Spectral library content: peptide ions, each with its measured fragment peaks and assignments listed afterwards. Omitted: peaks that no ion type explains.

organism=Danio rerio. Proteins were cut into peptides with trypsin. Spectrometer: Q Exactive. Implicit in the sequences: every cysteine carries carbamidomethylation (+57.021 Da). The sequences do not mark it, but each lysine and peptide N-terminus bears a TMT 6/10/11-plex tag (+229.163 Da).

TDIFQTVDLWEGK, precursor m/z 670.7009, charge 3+
120.081 61 Imm-F
159.092 98 Imm-W
230.170 40 intact tag
376.277 14 y1
433.298 97 y2
446.244 100 b2
531.335 19 a3
559.330 91 b3
562.341 96 y3
706.400 92 b4
748.420 24 y4
834.454 17 b5
1149.607 20 b8
Assignment confidence: 0.99

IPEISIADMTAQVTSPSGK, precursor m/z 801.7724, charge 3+
200.103 9 int AQ
230.170 51 intact tag
300.155 13 int IAD
343.255 32 b1
569.349 11 b3
617.383 100 y4
682.435 11 b4
704.415 40 y5
751.456 48 b5-18
769.468 56 b5
805.462 62 y6
882.550 12 b6
1068.617 50 b8
Assignment confidence: 0.99

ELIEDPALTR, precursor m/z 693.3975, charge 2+
158.093 15 y1-17
175.119 57 y1
230.170 67 intact tag
331.219 47 a1
359.213 71 b1
472.297 49 b2
585.382 32 b3
686.431 9 a4
714.424 100 b4
914.504 32 y8
Assignment confidence: 0.90

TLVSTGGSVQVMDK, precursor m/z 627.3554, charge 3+
101.072 15 Imm-Q
230.171 80 intact tag
376.277 100 y1
444.302 27 b2
491.304 54 y2
543.373 53 b3
622.344 84 y3
630.403 23 b4
721.413 23 y4
845.491 47 b7
914.515 53 b8-18
Assignment confidence: 0.99